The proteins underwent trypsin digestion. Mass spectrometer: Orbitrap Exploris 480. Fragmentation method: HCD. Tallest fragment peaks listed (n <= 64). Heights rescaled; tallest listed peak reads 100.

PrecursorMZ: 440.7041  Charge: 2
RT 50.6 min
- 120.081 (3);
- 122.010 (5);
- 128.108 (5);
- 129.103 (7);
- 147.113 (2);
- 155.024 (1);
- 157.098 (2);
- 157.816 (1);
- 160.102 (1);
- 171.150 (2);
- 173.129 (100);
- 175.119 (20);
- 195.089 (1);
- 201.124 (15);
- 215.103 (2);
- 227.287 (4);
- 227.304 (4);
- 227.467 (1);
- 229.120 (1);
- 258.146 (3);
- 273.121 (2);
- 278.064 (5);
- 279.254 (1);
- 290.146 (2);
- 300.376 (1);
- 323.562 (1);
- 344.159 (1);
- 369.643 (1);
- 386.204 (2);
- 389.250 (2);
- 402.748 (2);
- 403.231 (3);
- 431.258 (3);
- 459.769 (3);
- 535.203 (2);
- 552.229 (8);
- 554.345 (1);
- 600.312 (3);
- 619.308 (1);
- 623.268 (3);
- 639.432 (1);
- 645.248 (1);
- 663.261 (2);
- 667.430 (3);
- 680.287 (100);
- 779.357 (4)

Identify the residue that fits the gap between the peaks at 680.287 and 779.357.
A residue mass of 99.068, that of valine (V), matches the observed gap of 99.070.

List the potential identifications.
TVGAC(+45.99)LDR [confident]

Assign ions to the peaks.
ion	m/z
y1	175.119
y2	290.146
y3	403.231
y4	552.229
y5	623.268
y6	680.287
y7	779.357
b2	201.124
b3	258.146
y2-NH3	273.121
y3-NH3	386.204
y4-NH3	535.203
y6-NH3	663.261
a2	173.129
internal-VG-CO	129.103
internal-VG	157.098
internal-LD	229.120
internal-GAC(+45.99)	278.064

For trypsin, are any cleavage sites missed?
No.